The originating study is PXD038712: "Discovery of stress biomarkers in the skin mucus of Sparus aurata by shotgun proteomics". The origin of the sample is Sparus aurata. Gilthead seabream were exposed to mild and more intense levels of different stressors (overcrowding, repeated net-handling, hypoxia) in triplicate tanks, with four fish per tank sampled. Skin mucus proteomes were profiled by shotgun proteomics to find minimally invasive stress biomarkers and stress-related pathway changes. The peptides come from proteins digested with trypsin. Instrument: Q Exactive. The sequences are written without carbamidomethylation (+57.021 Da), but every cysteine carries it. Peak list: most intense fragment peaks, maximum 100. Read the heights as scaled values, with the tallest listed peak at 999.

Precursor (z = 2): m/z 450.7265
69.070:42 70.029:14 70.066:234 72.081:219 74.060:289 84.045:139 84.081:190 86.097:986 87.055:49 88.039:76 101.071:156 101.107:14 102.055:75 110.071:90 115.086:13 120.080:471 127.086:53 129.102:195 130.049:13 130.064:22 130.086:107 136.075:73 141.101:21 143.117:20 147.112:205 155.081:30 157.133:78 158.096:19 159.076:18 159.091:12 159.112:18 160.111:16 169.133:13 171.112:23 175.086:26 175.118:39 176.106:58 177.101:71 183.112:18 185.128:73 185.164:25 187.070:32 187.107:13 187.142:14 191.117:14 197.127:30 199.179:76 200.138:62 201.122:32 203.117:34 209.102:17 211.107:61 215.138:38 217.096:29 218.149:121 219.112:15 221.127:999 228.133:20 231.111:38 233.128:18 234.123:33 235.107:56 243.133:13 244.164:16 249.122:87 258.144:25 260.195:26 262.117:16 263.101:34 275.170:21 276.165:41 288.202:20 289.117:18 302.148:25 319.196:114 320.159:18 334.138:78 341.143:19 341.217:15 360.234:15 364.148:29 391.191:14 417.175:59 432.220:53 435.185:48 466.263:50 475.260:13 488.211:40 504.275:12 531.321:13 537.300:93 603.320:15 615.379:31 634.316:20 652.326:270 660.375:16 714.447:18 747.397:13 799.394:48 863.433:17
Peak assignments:
147.112  y(1)
218.149  y(2)
319.196  y(3)
466.263  y(4)
537.300  y(5)
652.326  y(6)
799.394  y(7)
249.122  b(2)
364.148  b(3)
435.185  b(4)
129.102  y(1)-H2O
130.086  y(1)-NH3
200.138  y(2)-H2O
201.122  y(2)-NH3
634.316  y(6)-H2O
391.191  y(7)-H2O^2+
231.111  b(2)-H2O
417.175  b(4)-H2O
74.060  a(1)
221.127  a(2)
159.076  int DA-CO
187.070  int DA
191.117  int AF-CO
219.112  int AF
235.107  int FD-CO
263.101  int FD
302.148  int AFT-H2O
320.159  int AFT
334.138  int FDA
84.081  imm(K-NH3)
88.039  imm(D)
101.107  imm(K)
120.080  imm(F)
Proposed peptides:
1. TFDAFTAK: 0.99
Monoisotopic mass: 899.4389 Da
Mass error: -0.5 ppm
Explained intensity: 52%
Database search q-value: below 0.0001
Protein's organism: Sparus aurata
Order not fixed by the main ion series: none